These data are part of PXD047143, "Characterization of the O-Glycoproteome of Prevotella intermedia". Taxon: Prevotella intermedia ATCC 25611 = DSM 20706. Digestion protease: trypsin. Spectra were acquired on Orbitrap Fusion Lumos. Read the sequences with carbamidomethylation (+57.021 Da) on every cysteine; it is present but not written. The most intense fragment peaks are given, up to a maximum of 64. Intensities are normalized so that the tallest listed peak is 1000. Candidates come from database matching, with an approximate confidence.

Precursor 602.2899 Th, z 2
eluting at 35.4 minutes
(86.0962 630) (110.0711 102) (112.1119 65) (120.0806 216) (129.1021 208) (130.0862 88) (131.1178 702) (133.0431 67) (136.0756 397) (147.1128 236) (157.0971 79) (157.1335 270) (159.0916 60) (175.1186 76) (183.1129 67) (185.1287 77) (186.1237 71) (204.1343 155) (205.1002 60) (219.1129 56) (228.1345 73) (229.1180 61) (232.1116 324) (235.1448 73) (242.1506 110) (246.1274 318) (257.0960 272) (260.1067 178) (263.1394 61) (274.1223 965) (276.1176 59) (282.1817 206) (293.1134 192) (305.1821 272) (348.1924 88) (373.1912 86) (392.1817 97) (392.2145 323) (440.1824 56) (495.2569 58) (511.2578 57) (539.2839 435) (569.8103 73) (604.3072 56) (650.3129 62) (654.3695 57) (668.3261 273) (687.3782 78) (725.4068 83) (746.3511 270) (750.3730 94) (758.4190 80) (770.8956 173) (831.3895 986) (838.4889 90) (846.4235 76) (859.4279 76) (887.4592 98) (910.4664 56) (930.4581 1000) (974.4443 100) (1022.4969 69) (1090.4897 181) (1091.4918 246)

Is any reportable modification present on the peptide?
Nope.

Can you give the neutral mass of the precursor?
1202.565 Da, which is the difference m/z − 1.00728 multiplied by 2.

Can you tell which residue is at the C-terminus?
K, lysine.

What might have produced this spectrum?
1. LCVYEFSTGK: 99%

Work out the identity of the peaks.
y1 147.11, y2 204.13, y3 305.18, y4 392.21, y5 539.28, y6 668.33, y7 831.39, y8 930.46, y9 1090.49, b2 274.12, b3 373.19, y1-H2O 129.10, y1-NH3 130.09, y2-H2O 186.12, y6-H2O 650.31, a2 246.13, CV-CO internal 232.11, VY-CO internal 235.14, CV internal 260.11, VY internal 263.14, YE internal 293.11, VYE internal 392.18, YEF internal 440.18, imm L/I 86.10, imm F 120.08, imm C(cam) 133.04, imm Y 136.08, y9 M+1 1091.49

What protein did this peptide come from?
Prolyl oligopeptidase family protein (PI172_0902, A0AAD1F6W9), residues 338 to 347; it is shared, with other genes numbering 13.

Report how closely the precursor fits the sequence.
The calculated m/z equals 602.2894; accordingly, the error equals +0.9 ppm.